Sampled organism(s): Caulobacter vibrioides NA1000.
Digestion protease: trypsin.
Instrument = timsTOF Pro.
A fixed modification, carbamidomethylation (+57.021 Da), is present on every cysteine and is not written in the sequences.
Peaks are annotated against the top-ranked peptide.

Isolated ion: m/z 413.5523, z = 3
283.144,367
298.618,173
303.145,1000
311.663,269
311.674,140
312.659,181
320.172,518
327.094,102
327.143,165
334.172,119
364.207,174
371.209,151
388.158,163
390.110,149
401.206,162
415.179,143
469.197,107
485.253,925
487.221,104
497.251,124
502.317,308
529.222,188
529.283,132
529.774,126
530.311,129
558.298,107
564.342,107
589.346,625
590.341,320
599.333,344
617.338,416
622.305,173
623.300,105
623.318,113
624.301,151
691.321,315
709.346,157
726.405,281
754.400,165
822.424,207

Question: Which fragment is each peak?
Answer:
- 485.253: y3 +YFR
- 622.305: y4 +H
- 311.663: y4²⁺
- 709.346: y5 +S
- 822.424: y6 +L
- 320.172: b2 +YR
- 530.311: b4 +PL
- 617.338: b5 +S
- 754.400: b6 +H
- 691.321: y5-H2O
- 529.283: y8-H2O²⁺
- 529.774: y8-NH3²⁺
- 303.145: b2-NH3
- 599.333: b5-H2O
- 502.317: a4
- 589.346: a5
- 726.405: a6

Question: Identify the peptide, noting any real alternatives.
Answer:
1. YRPLSHYFR | 99%

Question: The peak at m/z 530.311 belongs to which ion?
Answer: Assignment for m/z 530.311: b4, i.e. the first 4 residues (YRPL), charge 1+.

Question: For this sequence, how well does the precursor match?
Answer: Computed m/z 413.5525, giving -0.4 ppm error.

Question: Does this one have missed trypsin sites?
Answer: It has none.

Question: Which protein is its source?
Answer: Glutamate synthase [NADPH] large chain (gltB, A0A0H3CDU5), residues 516 to 524.